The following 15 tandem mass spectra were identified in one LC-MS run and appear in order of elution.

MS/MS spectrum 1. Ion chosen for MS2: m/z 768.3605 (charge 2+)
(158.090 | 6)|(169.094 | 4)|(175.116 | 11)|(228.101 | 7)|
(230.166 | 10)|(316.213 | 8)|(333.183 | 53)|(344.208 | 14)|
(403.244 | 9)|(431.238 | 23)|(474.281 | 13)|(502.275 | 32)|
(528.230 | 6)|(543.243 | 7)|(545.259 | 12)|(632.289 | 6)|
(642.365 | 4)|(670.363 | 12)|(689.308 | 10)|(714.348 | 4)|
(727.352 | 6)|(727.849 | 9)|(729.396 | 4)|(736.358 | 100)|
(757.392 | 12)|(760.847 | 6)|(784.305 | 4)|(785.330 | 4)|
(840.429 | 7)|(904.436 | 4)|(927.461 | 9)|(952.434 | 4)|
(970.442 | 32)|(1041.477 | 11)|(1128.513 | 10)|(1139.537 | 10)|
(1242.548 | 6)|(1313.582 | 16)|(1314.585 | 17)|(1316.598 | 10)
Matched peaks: y1+ +R at 175.12, y3+ +GT at 333.18, y5+ +PD at 545.26, y6+ +S at 632.29, b1+ +(+229.16)-N at 344.21, b2+ +S at 431.24, b3+ +A at 502.28, b5+ +PA at 670.36, b6+ +S at 757.39, y1-NH3+ at 158.09, y5-NH3+ at 528.23, y10-CH4SO+ at 970.44, y11-CH4SO+ at 1041.48, y12-CH4SO+ at 1128.51, b7-CH4SO+ at 840.43, b8-CH4SO+ at 927.46, b10-CH4SO+ at 1139.54, b11-H2O+ at 1242.55, a1+ at 316.21, a2+ at 403.24, a3+ at 474.28, a5+ at 642.37, a6+ at 729.40, precursor-CH4SO++ at 736.36, internal-AP at 169.09, intact tag at 230.17
Sequence: (+229.16)-NSAPASM(+15.99)SPDGTR
Confidence: 0.99
Modified residues: a TMT 6/10/11-plex tag on the N-terminus and oxidation on M7 | Share of listed intensity explained: 80% | Bond coverage: 9 of 12 | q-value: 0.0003 | From protein: Dedicator of cytokinesis protein 4 (Dock4, P59764) | Neutral mass: 1534.706 Da | Order not shown by the fragments: P4-A5, P9-D10, G11-T12

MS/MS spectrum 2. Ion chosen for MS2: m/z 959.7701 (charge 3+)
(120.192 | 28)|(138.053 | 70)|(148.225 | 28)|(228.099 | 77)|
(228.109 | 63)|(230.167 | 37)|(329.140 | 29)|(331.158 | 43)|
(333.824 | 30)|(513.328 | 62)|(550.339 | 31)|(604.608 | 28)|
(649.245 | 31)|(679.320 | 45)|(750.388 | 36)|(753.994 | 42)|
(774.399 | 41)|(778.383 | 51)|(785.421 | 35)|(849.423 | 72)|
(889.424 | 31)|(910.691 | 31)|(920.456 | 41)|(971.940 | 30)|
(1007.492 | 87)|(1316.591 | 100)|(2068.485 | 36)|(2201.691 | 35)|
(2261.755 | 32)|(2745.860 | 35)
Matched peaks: y2+ +HK(+229.16) at 513.33, y4+ +C(+57.02)T at 774.40, y5+ +D at 889.42, y9+ at 1316.59, b4+ at 679.32, b5+ +V at 778.38, b6+ +A at 849.42, b7+ +A at 920.46, b8+ +S at 1007.49, b6-CH4SO+ at 785.42, a5+ at 750.39, internal-QEA at 329.14, intact tag at 230.17
Sequence: (+229.16)-SM(+15.99)QSVAASPEQEAPDSQDC(+57.02)THK(+229.16)
Confidence: 0.90
Modified residues: a TMT 6/10/11-plex tag on the N-terminus, oxidation on M2, carbamidomethylation on C19 and a TMT 6/10/11-plex tag on K22 | Share of listed intensity explained: 50% | Bond coverage: 9 of 21 | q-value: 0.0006 | From protein: Golgin subfamily A member 4 (Golga4, Q91VW5) | Neutral mass: 2876.288 Da | Order not shown by the fragments: S1-S4, P9-A13, P14-Q17, C19-T20, H21-K22

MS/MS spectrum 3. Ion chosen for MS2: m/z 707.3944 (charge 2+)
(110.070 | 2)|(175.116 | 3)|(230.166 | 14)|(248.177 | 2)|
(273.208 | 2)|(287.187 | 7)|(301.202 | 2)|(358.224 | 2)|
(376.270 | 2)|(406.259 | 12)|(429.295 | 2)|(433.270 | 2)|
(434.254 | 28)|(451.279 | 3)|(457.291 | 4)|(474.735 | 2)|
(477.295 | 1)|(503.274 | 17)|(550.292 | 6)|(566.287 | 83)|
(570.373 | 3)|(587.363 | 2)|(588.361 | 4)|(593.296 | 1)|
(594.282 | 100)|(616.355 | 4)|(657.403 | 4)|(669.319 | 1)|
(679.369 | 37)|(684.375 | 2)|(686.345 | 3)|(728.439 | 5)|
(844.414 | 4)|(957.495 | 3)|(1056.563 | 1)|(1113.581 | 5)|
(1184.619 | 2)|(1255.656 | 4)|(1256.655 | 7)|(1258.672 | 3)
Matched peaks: y1+ +R at 175.12, y6+ at 686.35, y8+ +SA at 844.41, y9+ +I at 957.50, y10+ +V at 1056.56, y11+ +G at 1113.58, b1+ +(+229.16)-A at 301.20, b2+ +G at 358.22, b3+ +V at 457.29, b4+ +I at 570.37, b5+ +S at 657.40, b6+ +A at 728.44, y6-NH3+ at 669.32, a1+ at 273.21, a3+ at 429.30, intact tag at 230.17
Sequence: (+229.16)-AGVISAPQSQAR
Confidence: 0.90
Modified residues: a TMT 6/10/11-plex tag on the N-terminus | Share of listed intensity explained: 15% | Bond coverage: 7 of 11 | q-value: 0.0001 | From protein: Synaptojanin-1 (Synj1, Q8CHC4) | Neutral mass: 1412.774 Da | Order not shown by the fragments: P7-A11

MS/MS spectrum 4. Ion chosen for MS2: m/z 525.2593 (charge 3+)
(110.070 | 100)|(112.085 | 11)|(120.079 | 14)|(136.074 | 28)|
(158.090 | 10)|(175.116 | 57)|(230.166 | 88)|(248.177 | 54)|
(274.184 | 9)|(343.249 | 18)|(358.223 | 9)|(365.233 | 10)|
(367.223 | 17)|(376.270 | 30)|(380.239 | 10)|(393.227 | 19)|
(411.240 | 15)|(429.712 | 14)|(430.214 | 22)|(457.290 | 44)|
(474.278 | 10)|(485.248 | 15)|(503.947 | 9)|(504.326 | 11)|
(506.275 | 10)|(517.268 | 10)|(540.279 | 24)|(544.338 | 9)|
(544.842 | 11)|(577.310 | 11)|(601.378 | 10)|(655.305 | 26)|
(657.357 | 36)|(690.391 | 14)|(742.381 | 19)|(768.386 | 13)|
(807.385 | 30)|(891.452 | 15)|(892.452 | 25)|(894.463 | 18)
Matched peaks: y1+ +R at 175.12, y2+ +V at 274.18, y3+ +H at 411.24, y4+ +E at 540.28, y5+ +D at 655.31, y6+ +L at 768.39, b1+ +(+229.16)-L at 343.25, b2+ +N at 457.29, y1-NH3+ at 158.09, y3-H2O+ at 393.23, b5-CH4SO+ at 742.38, imm. H at 110.07, imm. R-NH3 at 112.09, intact tag at 230.17
Sequence: (+229.16)-LNM(+15.99)SDLDEHVR
Confidence: 0.99
Modified residues: a TMT 6/10/11-plex tag on the N-terminus and oxidation on M3 | Share of listed intensity explained: 50% | Bond coverage: 8 of 10 | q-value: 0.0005 | From protein: AMP deaminase 3 (Ampd3, O08739) | Neutral mass: 1572.756 Da | Order not shown by the fragments: M3-D5

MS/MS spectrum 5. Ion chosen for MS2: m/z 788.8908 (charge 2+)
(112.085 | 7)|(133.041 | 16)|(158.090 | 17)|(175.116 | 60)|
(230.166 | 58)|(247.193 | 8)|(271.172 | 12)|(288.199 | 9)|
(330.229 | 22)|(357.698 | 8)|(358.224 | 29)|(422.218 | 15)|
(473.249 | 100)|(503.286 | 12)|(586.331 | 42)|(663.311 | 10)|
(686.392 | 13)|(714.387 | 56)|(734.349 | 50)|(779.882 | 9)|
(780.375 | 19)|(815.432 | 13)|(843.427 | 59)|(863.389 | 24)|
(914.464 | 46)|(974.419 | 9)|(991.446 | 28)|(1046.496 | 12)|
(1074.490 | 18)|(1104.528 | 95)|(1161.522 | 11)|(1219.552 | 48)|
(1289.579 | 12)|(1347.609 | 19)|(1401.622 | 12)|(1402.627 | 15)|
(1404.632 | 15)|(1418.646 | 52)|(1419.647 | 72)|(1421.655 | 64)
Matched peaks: y1+ +R at 175.12, y2+ +L at 288.20, y4+ +SQ at 503.29, y5+ +C(+57.02) at 663.31, y6+ +A at 734.35, y7+ +E at 863.39, y8+ +Q at 991.45, y9+ +L at 1104.53, y10+ +D at 1219.55, b1+ +(+229.16)-Q at 358.22, b2+ +D at 473.25, b3+ +L at 586.33, b4+ +Q at 714.39, b5+ +E at 843.43, b6+ +A at 914.46, b7+ +C(+57.02) at 1074.49, b8+ +S at 1161.52, b9+ +Q at 1289.58, y1-NH3+ at 158.09, y2-NH3+ at 271.17, y8-NH3+ at 974.42, a1+ at 330.23, a4+ at 686.39, a5+ at 815.43, a7+ at 1046.50, precursor-H2O++ at 779.88, precursor-NH3++ at 780.38, imm. R-NH3 at 112.09, imm. C(cam) at 133.04, intact tag at 230.17
Sequence: (+229.16)-QDLQEAC(+57.02)SQLR
Confidence: 0.99
Modified residues: a TMT 6/10/11-plex tag on the N-terminus and carbamidomethylation on C7 | Share of listed intensity explained: 77% | Bond coverage: 10 of 10 | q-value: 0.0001 | From protein: Membrane associated guanylate kinase-like protein (Mpp3, Q6XE40) | Neutral mass: 1575.767 Da | Order not shown by the fragments: none

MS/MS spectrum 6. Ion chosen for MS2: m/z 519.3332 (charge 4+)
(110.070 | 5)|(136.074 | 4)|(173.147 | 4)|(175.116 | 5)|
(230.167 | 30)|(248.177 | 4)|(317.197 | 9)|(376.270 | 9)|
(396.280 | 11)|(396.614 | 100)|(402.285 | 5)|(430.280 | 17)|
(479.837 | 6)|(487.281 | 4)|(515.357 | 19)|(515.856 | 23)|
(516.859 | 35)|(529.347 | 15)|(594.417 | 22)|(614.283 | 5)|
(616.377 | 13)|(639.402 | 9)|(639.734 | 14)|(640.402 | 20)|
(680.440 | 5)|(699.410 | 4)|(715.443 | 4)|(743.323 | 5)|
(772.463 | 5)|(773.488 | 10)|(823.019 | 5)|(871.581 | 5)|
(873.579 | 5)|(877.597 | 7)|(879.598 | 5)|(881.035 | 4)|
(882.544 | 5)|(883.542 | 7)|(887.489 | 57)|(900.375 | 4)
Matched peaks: y1+ +K(+229.16) at 376.27, y4++ +PK(+229.16)K(+229.16) at 594.42, y4+++ at 396.61, y6++ +GD at 680.44, y8++ +SV at 773.49, y9++ +V at 823.02, b1+ +(+229.16)-S at 317.20, b2+ +I at 430.28, b3+ +V at 529.35, b4+ +S at 616.38, b5+ +V at 715.44, b6+ +G at 772.46, b7+ +D at 887.49, a2+ at 402.29, intact tag at 230.17
Sequence: (+229.16)-SIVSVGDPK(+229.16)K(+229.16)K(+229.16)
Confidence: 0.99
Modified residues: a TMT 6/10/11-plex tag on the N-terminus, a TMT 6/10/11-plex tag on K9, a TMT 6/10/11-plex tag on K10 and a TMT 6/10/11-plex tag on K11 | Share of listed intensity explained: 58% | Bond coverage: 8 of 10 | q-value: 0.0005 | Neutral mass: 2073.304 Da | Order not shown by the fragments: P8-K10

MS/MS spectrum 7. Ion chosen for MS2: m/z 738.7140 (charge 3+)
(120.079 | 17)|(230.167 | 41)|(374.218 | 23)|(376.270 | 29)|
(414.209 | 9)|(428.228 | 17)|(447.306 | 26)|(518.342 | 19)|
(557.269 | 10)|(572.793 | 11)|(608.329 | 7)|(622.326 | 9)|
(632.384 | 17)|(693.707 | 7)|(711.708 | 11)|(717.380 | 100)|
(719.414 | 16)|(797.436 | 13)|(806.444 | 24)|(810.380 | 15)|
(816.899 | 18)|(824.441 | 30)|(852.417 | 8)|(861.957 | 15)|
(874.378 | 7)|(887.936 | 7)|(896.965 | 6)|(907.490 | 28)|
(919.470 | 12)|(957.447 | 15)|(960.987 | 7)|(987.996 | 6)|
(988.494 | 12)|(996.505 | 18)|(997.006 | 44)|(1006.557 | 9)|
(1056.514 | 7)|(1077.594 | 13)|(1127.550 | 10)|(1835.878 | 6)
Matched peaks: y1+ +K(+229.16) at 376.27, y2+ +A at 447.31, y3+ +A at 518.34, y4+ +N at 632.38, y5+ +S at 719.41, y6+ +S at 806.44, y7+ +T at 907.49, y8+ +V at 1006.56, y9+ +A at 1077.59, y13++ at 797.44, y14++ +E at 861.96, y15++ +D at 919.47, b2-CH4SO+ at 428.23, b3-CH4SO+ at 557.27, b5-NH3+ at 874.38, precursor-CH4SO+++ at 717.38, imm. F at 120.08, intact tag at 230.17
Sequence: (+229.16)-M(+15.99)DENRFVAVTSSNAAK(+229.16)
Confidence: 0.99
Modified residues: a TMT 6/10/11-plex tag on the N-terminus, oxidation on M1 and a TMT 6/10/11-plex tag on K16 | Share of listed intensity explained: 59% | Bond coverage: 12 of 15 | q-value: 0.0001 | From protein: Dihydropyrimidinase-related protein 5 (Dpysl5, Q9EQF6) | Neutral mass: 2213.120 Da | Order not shown by the fragments: N4-V7

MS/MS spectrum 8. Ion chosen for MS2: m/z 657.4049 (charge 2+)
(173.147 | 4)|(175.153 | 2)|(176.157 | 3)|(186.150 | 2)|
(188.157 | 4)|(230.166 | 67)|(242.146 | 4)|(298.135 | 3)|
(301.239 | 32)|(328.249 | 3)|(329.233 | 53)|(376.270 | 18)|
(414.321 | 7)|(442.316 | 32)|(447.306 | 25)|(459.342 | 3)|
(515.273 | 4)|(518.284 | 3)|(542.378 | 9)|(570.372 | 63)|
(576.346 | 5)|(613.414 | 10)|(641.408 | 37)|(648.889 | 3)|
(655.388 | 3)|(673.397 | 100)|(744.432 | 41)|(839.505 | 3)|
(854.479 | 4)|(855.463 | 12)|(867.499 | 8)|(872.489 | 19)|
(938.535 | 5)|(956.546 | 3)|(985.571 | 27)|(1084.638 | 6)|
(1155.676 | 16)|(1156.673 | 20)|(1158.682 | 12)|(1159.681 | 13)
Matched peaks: y1+ +K(+229.16) at 376.27, y2+ +A at 447.31, y3+ +E at 576.35, y4+ +P at 673.40, y5+ +A at 744.43, y6+ +Q at 872.49, y7+ +I at 985.57, b1+ +(+229.16)-V at 329.23, b2+ +I at 442.32, b3+ +Q at 570.37, b4+ +A at 641.41, b6+ +PE at 867.50, b7+ +A at 938.54, y4-H2O+ at 655.39, y6-H2O+ at 854.48, y6-NH3+ at 855.46, a1+ at 301.24, a2+ at 414.32, a3+ at 542.38, a4+ at 613.41, a6+ at 839.51, precursor-NH3++ at 648.89, internal-IQ at 242.15, internal-APE at 298.14, intact tag at 230.17
Sequence: (+229.16)-VIQAPEAK(+229.16)
Confidence: 0.99
Modified residues: a TMT 6/10/11-plex tag on the N-terminus and a TMT 6/10/11-plex tag on K8 | Share of listed intensity explained: 86% | Bond coverage: 7 of 7 | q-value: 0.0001 | From protein: Importin-5 (Ipo5, Q8BKC5) | Neutral mass: 1312.795 Da | Order not shown by the fragments: none

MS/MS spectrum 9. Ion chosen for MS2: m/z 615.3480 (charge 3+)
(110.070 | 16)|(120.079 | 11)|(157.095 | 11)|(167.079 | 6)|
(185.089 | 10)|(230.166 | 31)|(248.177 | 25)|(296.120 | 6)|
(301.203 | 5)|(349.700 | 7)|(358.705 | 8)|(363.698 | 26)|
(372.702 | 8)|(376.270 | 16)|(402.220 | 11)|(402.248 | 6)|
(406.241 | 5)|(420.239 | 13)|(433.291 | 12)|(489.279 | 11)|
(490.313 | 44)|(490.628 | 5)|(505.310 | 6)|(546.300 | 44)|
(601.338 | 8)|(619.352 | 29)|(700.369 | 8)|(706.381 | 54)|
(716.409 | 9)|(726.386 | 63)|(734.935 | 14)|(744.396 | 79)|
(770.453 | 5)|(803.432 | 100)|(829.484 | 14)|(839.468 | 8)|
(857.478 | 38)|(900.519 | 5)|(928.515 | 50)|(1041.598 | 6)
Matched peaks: y1+ +K(+229.16) at 376.27, y2+ +G at 433.29, y3+ +G at 490.31, y4+ +E at 619.35, y5+ +S at 706.38, y6+ +P at 803.43, y6++ at 402.22, y10++ at 601.34, b1+ +(+229.16)-A at 301.20, b2+ +T at 402.25, b3+ +S at 489.28, b4+ +G at 546.30, b6+ +PT at 744.40, b7+ +L at 857.48, b8+ +A at 928.52, b9+ +L at 1041.60, b6-H2O+ at 726.39, b7-H2O+ at 839.47, a7+ at 829.48, a8+ at 900.52, internal-PS-CO at 157.10, internal-PS-H2O at 167.08, internal-PS at 185.09, intact tag at 230.17
Sequence: (+229.16)-ATSGPTLALPSEGGK(+229.16)
Confidence: 0.99
Modified residues: a TMT 6/10/11-plex tag on the N-terminus and a TMT 6/10/11-plex tag on K15 | Share of listed intensity explained: 79% | Bond coverage: 14 of 14 | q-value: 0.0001 | From protein: Potassium channel subfamily T member 2 (Kcnt2, D3Z649) | Neutral mass: 1843.022 Da | Order not shown by the fragments: none

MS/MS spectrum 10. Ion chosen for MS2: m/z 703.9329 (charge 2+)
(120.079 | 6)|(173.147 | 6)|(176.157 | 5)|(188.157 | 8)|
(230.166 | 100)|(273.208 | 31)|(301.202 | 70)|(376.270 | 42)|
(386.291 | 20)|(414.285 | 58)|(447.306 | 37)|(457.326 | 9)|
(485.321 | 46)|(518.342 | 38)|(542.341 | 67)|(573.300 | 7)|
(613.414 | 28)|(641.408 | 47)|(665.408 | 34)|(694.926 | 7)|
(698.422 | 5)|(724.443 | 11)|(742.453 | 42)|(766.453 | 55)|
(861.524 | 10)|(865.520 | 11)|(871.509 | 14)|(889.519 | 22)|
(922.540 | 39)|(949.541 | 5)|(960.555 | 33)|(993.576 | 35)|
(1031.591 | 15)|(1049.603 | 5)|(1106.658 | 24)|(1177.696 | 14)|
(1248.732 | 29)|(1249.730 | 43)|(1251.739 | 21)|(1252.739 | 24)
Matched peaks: y1+ +K(+229.16) at 376.27, y2+ +A at 447.31, y3+ +A at 518.34, y4+ +F at 665.41, y5+ +T at 766.45, y6+ +V at 865.52, y7+ +G at 922.54, y8+ +A at 993.58, y9+ +L at 1106.66, b1+ +(+229.16)-A at 301.20, b2+ +L at 414.29, b3+ +A at 485.32, b4+ +G at 542.34, b5+ +V at 641.41, b6+ +T at 742.45, b7+ +F at 889.52, b8+ +A at 960.56, b9+ +A at 1031.59, b6-H2O+ at 724.44, b7-H2O+ at 871.51, a1+ at 273.21, a2+ at 386.29, a3+ at 457.33, a5+ at 613.41, a7+ at 861.52, precursor-H2O++ at 694.93, imm. F at 120.08, intact tag at 230.17
Sequence: (+229.16)-ALAGVTFAAK(+229.16)
Confidence: 0.99
Modified residues: a TMT 6/10/11-plex tag on the N-terminus and a TMT 6/10/11-plex tag on K10 | Share of listed intensity explained: 85% | Bond coverage: 9 of 9 | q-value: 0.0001 | From protein: BAR/IMD domain-containing adapter protein 2 (Baiap2, Q8BKX1) | Neutral mass: 1405.851 Da | Order not shown by the fragments: none

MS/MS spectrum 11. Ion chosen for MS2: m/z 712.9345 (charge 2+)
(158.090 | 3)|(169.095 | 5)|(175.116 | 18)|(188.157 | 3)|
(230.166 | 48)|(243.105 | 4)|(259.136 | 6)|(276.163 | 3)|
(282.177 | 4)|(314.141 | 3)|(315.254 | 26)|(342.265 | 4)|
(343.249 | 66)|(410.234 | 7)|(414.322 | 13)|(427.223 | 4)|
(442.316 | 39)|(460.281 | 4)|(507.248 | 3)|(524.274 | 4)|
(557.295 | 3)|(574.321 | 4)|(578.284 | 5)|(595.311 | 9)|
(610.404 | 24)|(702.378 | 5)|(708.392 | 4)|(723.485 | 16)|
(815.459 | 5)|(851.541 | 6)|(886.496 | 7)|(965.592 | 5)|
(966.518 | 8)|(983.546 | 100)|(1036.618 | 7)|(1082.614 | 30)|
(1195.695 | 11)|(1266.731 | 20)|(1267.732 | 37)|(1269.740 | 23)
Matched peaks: y1+ +R at 175.12, y2+ +T at 276.16, y4+ +AI at 460.28, y5+ +N at 574.32, y6+ +Q at 702.38, y7+ +L at 815.46, y8+ +A at 886.50, y9+ +P at 983.55, y10+ +V at 1082.61, b1+ +(+229.16)-L at 343.25, b2+ +V at 442.32, b4+ +PA at 610.40, b5+ +L at 723.49, b6+ +Q at 851.54, b8+ +NA at 1036.62, y1-NH3+ at 158.09, y2-NH3+ at 259.14, y5-NH3+ at 557.30, y9-NH3+ at 966.52, a1+ at 315.25, a2+ at 414.32, internal-PA at 169.10, internal-QN at 243.11, internal-PAL at 282.18, internal-QNA at 314.14, internal-PALQ at 410.23, internal-ALQN at 427.22, internal-PALQN at 524.27, internal-PALQNA at 595.31, intact tag at 230.17
Sequence: (+229.16)-LVPALQNAITR
Confidence: 0.99
Modified residues: a TMT 6/10/11-plex tag on the N-terminus | Share of listed intensity explained: 81% | Bond coverage: 10 of 10 | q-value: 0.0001 | Neutral mass: 1423.854 Da | Order not shown by the fragments: none

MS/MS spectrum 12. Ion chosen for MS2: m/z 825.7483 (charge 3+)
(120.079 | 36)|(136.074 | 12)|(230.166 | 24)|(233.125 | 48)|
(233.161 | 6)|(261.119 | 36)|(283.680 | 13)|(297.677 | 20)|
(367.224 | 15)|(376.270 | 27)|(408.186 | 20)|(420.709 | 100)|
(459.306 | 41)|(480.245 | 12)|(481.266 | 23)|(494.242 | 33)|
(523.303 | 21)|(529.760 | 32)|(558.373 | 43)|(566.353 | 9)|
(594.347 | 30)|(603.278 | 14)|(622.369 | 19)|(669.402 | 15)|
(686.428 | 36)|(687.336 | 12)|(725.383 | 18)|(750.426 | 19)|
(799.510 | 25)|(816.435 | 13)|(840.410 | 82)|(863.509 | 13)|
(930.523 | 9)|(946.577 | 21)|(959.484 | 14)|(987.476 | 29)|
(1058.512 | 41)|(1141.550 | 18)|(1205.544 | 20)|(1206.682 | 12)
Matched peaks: y1+ +K(+229.16) at 376.27, y2+ +M(+15.99) at 523.30, y3+ +V at 622.37, y4+ +Q at 750.43, y5+ +I at 863.51, b1+ +(+229.16)-H at 367.22, b2+ +N at 481.27, b3+ +I at 594.35, b3++ at 297.68, b4+ +M at 725.38, b5+ +D at 840.41, b5++ at 420.71, b6+ +F at 987.48, b6++ at 494.24, b7+ +A at 1058.51, b7++ at 529.76, b8+ +M(+15.99) at 1205.54, b8++ at 603.28, y2-CH4SO+ at 459.31, y3-CH4SO+ at 558.37, y4-CH4SO+ at 686.43, y5-CH4SO+ at 799.51, y6-CH4SO+ at 946.58, y8-CH4SO+ at 1206.68, b8-CH4SO+ at 1141.55, a3+ at 566.35, a6+ at 959.48, internal-PY-CO at 233.13, internal-PY at 261.12, internal-PYF at 408.19, imm. F at 120.08, imm. Y at 136.07, intact tag at 230.17
Sequence: (+229.16)-HNIMDFAM(+15.99)PYFIQVM(+15.99)K(+229.16)
Confidence: 0.99
Modified residues: a TMT 6/10/11-plex tag on the N-terminus, oxidation on M8, oxidation on M15 and a TMT 6/10/11-plex tag on K16 | Share of listed intensity explained: 92% | Bond coverage: 13 of 15 | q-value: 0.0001 | Neutral mass: 2474.223 Da | Order not shown by the fragments: P9-F11

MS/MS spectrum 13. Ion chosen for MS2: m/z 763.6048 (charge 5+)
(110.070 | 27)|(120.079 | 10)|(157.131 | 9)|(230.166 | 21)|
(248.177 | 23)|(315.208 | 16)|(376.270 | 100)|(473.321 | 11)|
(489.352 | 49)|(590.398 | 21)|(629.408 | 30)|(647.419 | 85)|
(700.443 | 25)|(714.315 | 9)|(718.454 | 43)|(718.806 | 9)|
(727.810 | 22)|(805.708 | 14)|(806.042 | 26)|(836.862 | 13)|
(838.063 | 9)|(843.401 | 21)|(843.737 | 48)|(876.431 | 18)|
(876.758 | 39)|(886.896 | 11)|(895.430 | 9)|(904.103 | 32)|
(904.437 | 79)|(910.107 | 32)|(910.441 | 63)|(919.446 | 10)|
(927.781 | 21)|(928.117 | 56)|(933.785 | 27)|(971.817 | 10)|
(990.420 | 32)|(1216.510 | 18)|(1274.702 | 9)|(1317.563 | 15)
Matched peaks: y1+ +K(+229.16) at 376.27, y2+ +L at 489.35, y3+ +T at 590.40, y4+ +G at 647.42, y5+ +A at 718.45, b20+++ at 805.71, b21+++ +I at 843.40, b22+++ +V at 876.43, b23+++ +T at 910.11, b24+++ +A at 933.79, y4-H2O+ at 629.41, y4-H2O++ at 315.21, y5-H2O+ at 700.44, imm. H at 110.07, imm. F at 120.08, intact tag at 230.17, b20+++ isotope at 806.04, b21+++ isotope at 843.74, b22+++ isotope at 876.76, b23+++ isotope at 910.44
Sequence: (+229.16)-NFTGRNDANPETHAFVTSPEIVTALAIAGTLK(+229.16)
Confidence: 0.90
Modified residues: a TMT 6/10/11-plex tag on the N-terminus and a TMT 6/10/11-plex tag on K32 | Share of listed intensity explained: 64% | Bond coverage: 10 of 31 | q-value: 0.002 | From protein: Aconitate hydratase, mitochondrial (Aco2, Q99KI0) | Neutral mass: 3812.988 Da | Order not shown by the fragments: N1-E20, L25-I27

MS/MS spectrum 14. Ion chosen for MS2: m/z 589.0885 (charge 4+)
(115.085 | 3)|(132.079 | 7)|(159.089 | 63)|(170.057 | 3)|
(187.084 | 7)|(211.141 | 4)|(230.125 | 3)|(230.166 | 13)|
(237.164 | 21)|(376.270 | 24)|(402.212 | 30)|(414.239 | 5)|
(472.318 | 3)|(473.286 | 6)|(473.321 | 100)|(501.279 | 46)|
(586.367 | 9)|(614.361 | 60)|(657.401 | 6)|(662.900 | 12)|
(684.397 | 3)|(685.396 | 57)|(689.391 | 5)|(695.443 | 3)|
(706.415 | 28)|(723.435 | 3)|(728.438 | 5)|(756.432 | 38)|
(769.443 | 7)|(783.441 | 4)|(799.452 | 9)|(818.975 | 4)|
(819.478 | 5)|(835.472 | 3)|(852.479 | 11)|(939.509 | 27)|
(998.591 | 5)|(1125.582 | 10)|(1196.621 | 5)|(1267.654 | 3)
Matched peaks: y1+ +K(+229.16) at 376.27, y2+ +P at 473.32, y2++ at 237.16, y4+ +TD at 689.39, y7+ +PLV at 998.59, y10++ +GIR at 662.90, y11++ +S at 706.42, y12++ +W at 799.45, b2+ +(+229.16)-GD at 402.21, b3+ +V at 501.28, b4+ +L at 614.36, b5+ +A at 685.40, b6+ +A at 756.43, b13++ at 783.44, a3+ at 473.29, a4+ at 586.37, a5+ at 657.40, a6+ at 728.44, internal-PL at 211.14, internal-SGIR at 414.24, imm. W at 159.09, intact tag at 230.17
Sequence: (+229.16)-GDVLAAWSGIRPLVTDPK(+229.16)
Confidence: 0.99
Modified residues: a TMT 6/10/11-plex tag on the N-terminus and a TMT 6/10/11-plex tag on K18 | Share of listed intensity explained: 83% | Bond coverage: 12 of 17 | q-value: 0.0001 | From protein: Glycerol-3-phosphate dehydrogenase, mitochondrial (Gpd2, Q64521) | Neutral mass: 2352.325 Da | Order not shown by the fragments: G1-D2, G9-R11, P12-L13, T15-D16

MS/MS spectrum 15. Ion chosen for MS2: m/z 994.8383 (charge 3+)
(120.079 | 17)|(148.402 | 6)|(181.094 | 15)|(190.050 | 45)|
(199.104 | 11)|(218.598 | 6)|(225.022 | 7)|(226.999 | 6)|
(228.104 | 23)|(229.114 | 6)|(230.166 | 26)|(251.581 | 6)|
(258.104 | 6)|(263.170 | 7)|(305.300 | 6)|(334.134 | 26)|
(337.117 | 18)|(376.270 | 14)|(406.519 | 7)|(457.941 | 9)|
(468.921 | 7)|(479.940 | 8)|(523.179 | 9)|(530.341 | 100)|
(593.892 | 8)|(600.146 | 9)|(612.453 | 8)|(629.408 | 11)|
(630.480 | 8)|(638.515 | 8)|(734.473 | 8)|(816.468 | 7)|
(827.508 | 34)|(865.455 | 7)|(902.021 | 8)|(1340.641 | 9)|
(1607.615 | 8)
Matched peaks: y1+ +K(+229.16) at 376.27, y3+ +PG at 530.34, y4+ +V at 629.41, y6+ +PT at 827.51, y10++ at 734.47, b1+ +(+42.01)-M(+15.99) at 190.05, b2+ +F at 337.12, b4+ +AD at 523.18, internal-PT-H2O at 181.09, internal-PT at 199.10, internal-DL at 229.11, internal-FAD at 334.13, imm. F at 120.08, intact tag at 230.17
Sequence: (+42.01)-M(+15.99)FADLDYDIEEDK(+229.16)LGIPTVPGK(+229.16)
Confidence: 0.90
Modified residues: acetylation on the N-terminus, oxidation on M1, a TMT 6/10/11-plex tag on K13 and a TMT 6/10/11-plex tag on K22 | Share of listed intensity explained: 65% | Bond coverage: 8 of 21 | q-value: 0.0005 | Neutral mass: 2981.493 Da | Order not shown by the fragments: A3-D4, L5-D12, K13-I16, P17-T18, P20-G21

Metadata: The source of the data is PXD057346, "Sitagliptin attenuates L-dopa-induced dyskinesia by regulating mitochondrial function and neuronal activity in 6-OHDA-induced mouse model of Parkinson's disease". Sample source (organism): Mus musculus. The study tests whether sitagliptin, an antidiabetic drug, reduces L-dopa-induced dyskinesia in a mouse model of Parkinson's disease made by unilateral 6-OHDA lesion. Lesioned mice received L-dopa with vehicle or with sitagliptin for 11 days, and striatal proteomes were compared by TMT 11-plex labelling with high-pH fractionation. Striatal proteins digested on S-Trap with trypsin/LysC, TMT 11-plex labelled, pooled, high-pH reversed-phase fractionated into 24 fractions; nanoLC on C18 with Orbitrap Exploris 240 plus FAIMS Pro (CV -45/-60), HCD MS/MS. Sample conditions: run type: fraction series; material: striatum; mixed conditions: vehicle + L-dopa and sitagliptin + L-dopa; fraction: fraction 01. Cleavage enzyme: trypsin. Instrument: Orbitrap Exploris 240, HCD.